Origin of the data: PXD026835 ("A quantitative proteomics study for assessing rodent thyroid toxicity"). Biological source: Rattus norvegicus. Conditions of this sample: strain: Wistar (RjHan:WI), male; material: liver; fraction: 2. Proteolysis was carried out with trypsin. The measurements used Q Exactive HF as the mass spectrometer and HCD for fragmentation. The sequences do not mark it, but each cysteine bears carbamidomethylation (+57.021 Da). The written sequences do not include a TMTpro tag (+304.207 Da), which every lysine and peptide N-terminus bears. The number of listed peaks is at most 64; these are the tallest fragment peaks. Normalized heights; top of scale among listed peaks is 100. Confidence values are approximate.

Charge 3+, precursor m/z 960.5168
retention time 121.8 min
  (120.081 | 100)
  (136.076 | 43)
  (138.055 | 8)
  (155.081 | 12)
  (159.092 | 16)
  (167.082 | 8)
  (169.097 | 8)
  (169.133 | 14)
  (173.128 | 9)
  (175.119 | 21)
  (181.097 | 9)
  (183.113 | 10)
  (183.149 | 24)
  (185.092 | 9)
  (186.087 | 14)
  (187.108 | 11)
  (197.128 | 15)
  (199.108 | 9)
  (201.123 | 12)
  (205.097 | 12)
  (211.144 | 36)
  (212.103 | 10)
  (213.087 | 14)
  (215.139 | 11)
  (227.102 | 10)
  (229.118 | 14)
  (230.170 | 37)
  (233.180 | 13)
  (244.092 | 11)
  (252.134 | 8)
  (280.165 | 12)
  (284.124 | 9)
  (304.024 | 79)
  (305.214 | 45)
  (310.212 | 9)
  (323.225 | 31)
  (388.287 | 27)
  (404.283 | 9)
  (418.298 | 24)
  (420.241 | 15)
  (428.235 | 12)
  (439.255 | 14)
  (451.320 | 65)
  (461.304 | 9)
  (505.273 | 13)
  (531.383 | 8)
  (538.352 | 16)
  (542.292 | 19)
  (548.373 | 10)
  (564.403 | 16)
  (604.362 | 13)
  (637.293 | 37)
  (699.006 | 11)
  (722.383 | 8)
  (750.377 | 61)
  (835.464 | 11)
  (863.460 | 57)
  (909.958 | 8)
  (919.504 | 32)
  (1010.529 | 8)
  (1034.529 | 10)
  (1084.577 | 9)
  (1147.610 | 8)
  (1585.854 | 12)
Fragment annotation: imm. F (120.081), y1 (175.119), cleaved tag (305.214), int(VPL) (310.212), b1 (420.241), int(PLVE) (439.255), y4 (505.273), b3 (637.293), a4 (722.383), b4 (750.377), a5 (835.464), b5 (863.460), y8 (919.504), b6 (1010.529), y9 (1034.529), y10 (1147.610), y14 (1585.854)
Hits:
#1 DGCLLFGQVPLVEIDGMLLTQTR: 99%
PTMs: only the fixed ones
Molecular formula: C121[13C]7H212N30[15N]2O38S2
Calculated monoisotopic mass: 2878.5257 Da
Explained intensity: 37%
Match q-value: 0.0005
Observed mass: 2878.529 Da
Order taken from the database: G2-C3, G7-V9, P10-E13, G16-L19, T20-T22